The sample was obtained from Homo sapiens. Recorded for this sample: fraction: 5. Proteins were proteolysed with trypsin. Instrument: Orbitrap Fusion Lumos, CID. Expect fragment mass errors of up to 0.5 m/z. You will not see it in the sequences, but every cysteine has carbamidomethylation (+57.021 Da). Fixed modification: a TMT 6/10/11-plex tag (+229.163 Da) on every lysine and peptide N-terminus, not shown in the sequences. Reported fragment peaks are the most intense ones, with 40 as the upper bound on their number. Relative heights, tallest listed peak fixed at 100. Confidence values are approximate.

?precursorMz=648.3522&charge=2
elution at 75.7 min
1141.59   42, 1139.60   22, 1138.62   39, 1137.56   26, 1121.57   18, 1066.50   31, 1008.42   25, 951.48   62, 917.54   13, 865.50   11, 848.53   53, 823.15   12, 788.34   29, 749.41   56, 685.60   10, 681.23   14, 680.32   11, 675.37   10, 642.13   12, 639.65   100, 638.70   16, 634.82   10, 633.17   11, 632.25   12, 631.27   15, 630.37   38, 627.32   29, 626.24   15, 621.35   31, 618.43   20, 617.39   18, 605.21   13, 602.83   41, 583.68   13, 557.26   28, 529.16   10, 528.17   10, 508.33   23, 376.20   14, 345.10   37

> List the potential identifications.
DYLQVCLR
Estimated confidence: 99%

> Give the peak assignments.
345.10 -> b1; 508.33 -> b2; 621.35 -> b3; 639.65 -> parent-18^2+; 675.37 -> y5; 749.41 -> b4; 788.34 -> y6; 848.53 -> b5; 951.48 -> y7; 1008.42 -> b6; 1121.57 -> b7